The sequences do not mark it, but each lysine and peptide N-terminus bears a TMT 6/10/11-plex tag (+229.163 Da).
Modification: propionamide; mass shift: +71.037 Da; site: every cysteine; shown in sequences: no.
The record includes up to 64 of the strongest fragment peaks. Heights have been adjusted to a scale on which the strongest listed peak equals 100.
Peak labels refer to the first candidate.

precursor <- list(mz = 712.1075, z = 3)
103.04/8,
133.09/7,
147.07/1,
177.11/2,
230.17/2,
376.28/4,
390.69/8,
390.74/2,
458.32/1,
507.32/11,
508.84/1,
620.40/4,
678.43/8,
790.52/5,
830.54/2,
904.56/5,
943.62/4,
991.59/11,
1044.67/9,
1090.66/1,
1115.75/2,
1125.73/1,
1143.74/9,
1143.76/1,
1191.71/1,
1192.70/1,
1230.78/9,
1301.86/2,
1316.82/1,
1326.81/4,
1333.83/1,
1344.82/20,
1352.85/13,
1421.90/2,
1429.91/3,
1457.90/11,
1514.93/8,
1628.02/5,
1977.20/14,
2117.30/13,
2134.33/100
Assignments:
376.28 → y_1+
507.32 → y_2+
620.40 → y_3+
790.52 → y_5+
904.56 → y_6+
991.59 → y_7+
1090.66 → y_8+
1191.71 → y_9+
830.54 → b_3+
943.62 → b_4+
1044.67 → b_5+
1143.74 → b_6+
1230.78 → b_7+
1344.82 → b_8+
1457.90 → b_9+
1514.93 → b_10+
1628.02 → b_11+
1125.73 → b_6-H2O+
1326.81 → b_8-H2O+
1115.75 → a_6+
1316.82 → a_8+
1429.91 → a_9+
2134.33 → parent+
230.17 → intact tag
Candidates:
1. KGWLTVSNIGIMK	0.99
Mods: only the fixed ones
Precursor mass error: +2.5 ppm
Matched intensity: 73%
Backbone bonds with an ion: 10 of 12
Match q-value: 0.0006
Precursor neutral mass: 2133.301 Da
Order not shown by the fragments: K1-W3

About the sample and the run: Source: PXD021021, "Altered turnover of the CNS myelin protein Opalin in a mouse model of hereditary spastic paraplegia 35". Source organism: Mus musculus. Sample details: material: brain myelin; mixed conditions: wild type and FA2H knockout at 6, 13 and 17 months. Proteins were subjected to digestion with trypsin. What were the spectra measured on? LTQ Orbitrap Velos. Fragment m/z values are singly charged equivalents where a charge could be assigned, and as recorded otherwise.